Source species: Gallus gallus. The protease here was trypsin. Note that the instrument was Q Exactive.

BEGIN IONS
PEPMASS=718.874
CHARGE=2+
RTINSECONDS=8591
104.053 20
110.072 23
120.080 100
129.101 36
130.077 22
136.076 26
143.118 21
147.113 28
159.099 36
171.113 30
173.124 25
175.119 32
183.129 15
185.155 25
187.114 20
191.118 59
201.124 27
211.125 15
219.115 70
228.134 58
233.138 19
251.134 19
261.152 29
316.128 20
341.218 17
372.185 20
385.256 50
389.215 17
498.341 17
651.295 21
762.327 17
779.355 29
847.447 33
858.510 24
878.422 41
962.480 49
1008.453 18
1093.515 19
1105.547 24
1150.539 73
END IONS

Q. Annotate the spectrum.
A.
* 147.113 = y1
* 261.152 = y2
* 389.215 = y3
* 651.295 = y5
* 779.355 = y6
* 878.422 = y7
* 1105.547 = y9
* 219.115 = b2
* 129.101 = y1-H2O
* 372.185 = y3-NH3
* 762.327 = y6-NH3
* 191.118 = a2
* 341.218 = internal LNL
* 120.080 = Imm-F

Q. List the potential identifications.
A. AFLNLVQC(mmts)IQNK 0.99

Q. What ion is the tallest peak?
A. m/z 120.080, ion Imm-F, the immonium ion of phenylalanine.

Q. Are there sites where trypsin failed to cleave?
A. No.